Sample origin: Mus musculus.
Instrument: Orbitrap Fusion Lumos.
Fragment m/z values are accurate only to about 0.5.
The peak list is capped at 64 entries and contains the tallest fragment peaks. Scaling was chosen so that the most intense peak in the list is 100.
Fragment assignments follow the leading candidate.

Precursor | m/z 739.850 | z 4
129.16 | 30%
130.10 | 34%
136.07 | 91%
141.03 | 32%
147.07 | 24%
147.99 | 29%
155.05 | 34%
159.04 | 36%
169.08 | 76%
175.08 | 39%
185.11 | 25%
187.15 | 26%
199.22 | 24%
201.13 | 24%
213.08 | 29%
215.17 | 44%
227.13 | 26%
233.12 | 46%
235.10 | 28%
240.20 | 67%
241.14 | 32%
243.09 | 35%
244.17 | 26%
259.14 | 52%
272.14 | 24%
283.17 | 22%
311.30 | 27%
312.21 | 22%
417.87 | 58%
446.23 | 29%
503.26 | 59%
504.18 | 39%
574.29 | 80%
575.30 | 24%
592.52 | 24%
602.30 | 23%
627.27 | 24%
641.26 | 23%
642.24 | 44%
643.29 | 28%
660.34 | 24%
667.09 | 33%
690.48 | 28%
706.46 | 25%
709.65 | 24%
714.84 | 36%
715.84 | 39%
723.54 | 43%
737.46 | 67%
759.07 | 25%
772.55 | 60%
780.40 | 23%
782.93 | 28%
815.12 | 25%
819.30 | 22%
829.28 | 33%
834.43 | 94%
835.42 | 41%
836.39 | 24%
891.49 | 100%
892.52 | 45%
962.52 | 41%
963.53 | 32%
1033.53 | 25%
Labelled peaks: y1+ 175.08, y4+ 503.26, y5+ 574.29, y6+ 737.46, y7+ 834.43, y7++ 417.87, y8+ 891.49, y8++ 446.23, y9+ 962.52, y10+ 1033.53, b2+ 235.10, b13++ 772.55, b11-H3PO4++ 602.30, b13-H3PO4++ 723.54, b14++ or b15-H3PO4++ 829.28, imm(Y) 136.07, y5+ 13C 575.30, y7+ 13C 835.42, y8+ 13C 892.52, y9+ 13C 963.53
Possible identities:
  YAASDS(+79.97)EPERDELLVPAAAGPYATVQR (tentative, 50%)
  YAAS(+79.97)DSEPERDELLVPAAAGPYATVQR (tentative, 50%)
Localization is not certain.
Precursor neutral mass: 2955.371 Da